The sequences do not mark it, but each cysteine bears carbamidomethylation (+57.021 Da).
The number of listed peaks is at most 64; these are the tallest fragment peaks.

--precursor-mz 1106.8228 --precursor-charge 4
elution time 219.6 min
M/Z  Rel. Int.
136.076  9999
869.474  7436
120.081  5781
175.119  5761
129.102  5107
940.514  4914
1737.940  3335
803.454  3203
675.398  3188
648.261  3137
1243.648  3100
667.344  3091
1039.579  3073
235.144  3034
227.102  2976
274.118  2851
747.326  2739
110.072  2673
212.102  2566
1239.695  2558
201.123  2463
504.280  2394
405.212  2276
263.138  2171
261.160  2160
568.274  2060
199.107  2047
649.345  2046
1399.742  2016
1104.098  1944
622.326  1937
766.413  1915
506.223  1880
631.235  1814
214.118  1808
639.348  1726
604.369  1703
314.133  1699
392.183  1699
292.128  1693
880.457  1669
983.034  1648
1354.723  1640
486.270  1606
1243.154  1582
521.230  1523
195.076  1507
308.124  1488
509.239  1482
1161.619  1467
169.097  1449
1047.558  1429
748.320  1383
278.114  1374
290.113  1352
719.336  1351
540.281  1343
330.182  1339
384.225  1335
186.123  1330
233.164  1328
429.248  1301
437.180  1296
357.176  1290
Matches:
1. VYGSFLVNPESGYNVSLLYDLENLPASKDSIVHQAGMLKR (90%)
Modified residues: none | Share of listed intensity explained: 77% | Organism: Homo sapiens | Observed mass: 4423.262 Da | Stretches of unproven order: V1-Y2, G3-L6, P9-V15, S16-L18, N23-L24, P25-K28, S30-I31, A35-K39
Peak labels:
110.07	imm(H)
120.08	imm(F)
136.08	imm(Y)
169.10	int. PA
175.12	y1
186.12	int. VN-CO
199.11	int. PE-CO
201.12	int. SL
212.10	int. NP
214.12	int. VN
227.10	int. PE
233.16	int. FL-CO
235.14	a2
261.16	int. FL
263.14	b2
274.12	int. GSF-H2O
278.11	int. YN
290.11	int. YGS-H2O
292.13	int. GSF
308.12	int. YGS
314.13	int. PES
357.18	int. LEN
384.23	int. PASK
392.18	int. LYD
405.21	int. GSFL
639.35	a6
648.26	int. PESGYN
667.34	b6
675.40	y6
766.41	b7
803.45	y7
869.47	y16++
880.46	b8
940.51	y8
983.03	y18++
1039.58	y9
1047.56	y19++
1104.10	y20++
1161.62	y21++
1239.70	y11
1243.15	y22++
1243.65	y22++ isotope
1354.72	y12
1399.74	y25++
1737.94	y16

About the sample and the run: The analysed material came from Homo sapiens. Sample conditions: material: peripheral blood mononuclear cells; treatment: untreated control; extract: nuclear proteins; method: Q Exactive LC-MS/MS. The digesting enzyme was trypsin. MS/MS fragmentation: HCD.